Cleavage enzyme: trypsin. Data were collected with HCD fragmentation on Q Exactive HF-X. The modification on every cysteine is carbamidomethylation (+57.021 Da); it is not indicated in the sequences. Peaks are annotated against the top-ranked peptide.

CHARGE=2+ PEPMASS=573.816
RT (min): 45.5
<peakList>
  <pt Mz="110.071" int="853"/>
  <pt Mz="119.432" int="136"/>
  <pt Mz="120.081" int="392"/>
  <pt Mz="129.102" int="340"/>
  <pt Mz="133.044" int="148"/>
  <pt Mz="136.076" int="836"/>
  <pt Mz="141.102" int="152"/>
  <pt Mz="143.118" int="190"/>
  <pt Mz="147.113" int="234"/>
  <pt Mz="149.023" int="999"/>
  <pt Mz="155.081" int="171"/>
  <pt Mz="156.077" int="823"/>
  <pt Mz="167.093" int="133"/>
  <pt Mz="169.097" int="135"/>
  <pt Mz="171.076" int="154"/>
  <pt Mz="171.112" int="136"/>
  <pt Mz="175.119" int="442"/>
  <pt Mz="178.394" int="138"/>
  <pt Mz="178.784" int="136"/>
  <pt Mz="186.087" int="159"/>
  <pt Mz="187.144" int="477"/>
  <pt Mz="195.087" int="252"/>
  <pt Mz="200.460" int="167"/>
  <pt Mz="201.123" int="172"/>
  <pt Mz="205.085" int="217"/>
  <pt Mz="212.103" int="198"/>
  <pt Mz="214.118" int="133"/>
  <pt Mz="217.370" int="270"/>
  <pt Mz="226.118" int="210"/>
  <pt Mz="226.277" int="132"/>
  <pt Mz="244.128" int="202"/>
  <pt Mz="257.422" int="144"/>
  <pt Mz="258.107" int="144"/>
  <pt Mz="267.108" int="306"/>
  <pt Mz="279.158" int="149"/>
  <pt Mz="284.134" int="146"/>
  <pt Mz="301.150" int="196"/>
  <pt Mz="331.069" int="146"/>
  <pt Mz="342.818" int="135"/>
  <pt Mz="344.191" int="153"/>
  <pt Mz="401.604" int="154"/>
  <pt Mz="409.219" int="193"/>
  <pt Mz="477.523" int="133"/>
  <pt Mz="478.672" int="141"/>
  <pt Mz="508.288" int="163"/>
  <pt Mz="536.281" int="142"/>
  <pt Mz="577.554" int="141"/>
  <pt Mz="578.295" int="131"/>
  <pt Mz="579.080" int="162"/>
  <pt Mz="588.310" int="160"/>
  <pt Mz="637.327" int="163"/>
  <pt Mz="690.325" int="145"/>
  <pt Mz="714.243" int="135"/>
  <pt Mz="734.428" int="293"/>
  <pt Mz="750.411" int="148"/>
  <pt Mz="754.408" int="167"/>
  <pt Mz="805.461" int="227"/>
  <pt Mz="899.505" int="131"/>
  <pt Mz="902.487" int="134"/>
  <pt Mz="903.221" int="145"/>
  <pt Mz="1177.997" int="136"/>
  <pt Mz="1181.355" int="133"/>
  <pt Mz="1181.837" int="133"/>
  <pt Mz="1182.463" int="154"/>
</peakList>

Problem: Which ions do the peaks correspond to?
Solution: 156.077 y1 +H, 284.134 y2 +Q, 409.219 b4, 508.288 b5 +V, 637.327 b6 +E, 750.411 b7 +L, 267.108 y2-NH3, 187.144 a2, 110.071 imm H

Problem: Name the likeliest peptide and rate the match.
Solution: TLGHVELIQH (99%)

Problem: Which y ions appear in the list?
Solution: y1 and y2.

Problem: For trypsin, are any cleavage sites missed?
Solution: No.

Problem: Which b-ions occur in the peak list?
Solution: b4, b5, b6 and b7.